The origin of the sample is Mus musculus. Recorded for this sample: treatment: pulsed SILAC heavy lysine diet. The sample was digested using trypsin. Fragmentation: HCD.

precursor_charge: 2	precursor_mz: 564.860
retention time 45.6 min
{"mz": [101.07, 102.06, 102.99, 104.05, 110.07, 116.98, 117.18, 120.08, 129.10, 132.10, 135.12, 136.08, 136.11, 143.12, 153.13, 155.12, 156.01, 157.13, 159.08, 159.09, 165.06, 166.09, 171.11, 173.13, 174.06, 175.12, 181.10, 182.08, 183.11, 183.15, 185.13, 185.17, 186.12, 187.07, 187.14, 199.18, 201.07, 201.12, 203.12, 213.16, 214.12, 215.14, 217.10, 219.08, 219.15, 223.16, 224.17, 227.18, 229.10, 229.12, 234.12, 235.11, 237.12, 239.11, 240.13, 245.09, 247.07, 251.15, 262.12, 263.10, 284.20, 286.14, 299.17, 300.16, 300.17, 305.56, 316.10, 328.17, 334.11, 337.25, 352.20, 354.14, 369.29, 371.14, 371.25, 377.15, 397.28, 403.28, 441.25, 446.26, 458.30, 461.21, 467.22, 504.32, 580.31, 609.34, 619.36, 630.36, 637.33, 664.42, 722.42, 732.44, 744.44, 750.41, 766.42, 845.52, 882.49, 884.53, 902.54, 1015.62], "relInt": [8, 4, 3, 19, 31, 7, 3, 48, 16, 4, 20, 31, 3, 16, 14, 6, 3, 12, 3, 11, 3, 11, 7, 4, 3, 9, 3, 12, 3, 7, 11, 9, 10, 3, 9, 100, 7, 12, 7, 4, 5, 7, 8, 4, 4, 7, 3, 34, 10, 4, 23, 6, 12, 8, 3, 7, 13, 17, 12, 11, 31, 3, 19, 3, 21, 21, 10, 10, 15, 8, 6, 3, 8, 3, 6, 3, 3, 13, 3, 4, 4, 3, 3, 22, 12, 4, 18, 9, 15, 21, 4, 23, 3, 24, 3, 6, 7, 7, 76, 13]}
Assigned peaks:
* 153.13 = y1 +K(+6)
* 403.28 = y3 +HL
* 504.32 = y4 +T
* 619.36 = y5 +D
* 732.44 = y6 +L
* 845.52 = y7 +L
* 902.54 = y8 +G
* 1015.62 = y9 +L
* 227.18 = b2 +IL
* 284.20 = b3 +G
* 397.28 = b4 +L
* 135.12 = y1-H2O
* 136.11 = y1-NH3
* 884.53 = y8-H2O
* 199.18 = a2
* 369.29 = a4
* 352.20 = int THL
* 354.14 = int DTH
* 467.22 = int LDTH
* 110.07 = imm. H
Putative peptide: ILGLLDTHLK(+6), confident
Modified residues: a heavy SILAC label on K10 | Formula: C46[13C]6H91N13O14 | Matched intensity: 37% | Bond coverage: 8 of 9 | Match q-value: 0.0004 | From protein: Elongation factor 1-gamma (Eef1g, Q9D8N0) | Observed mass: 1127.705 Da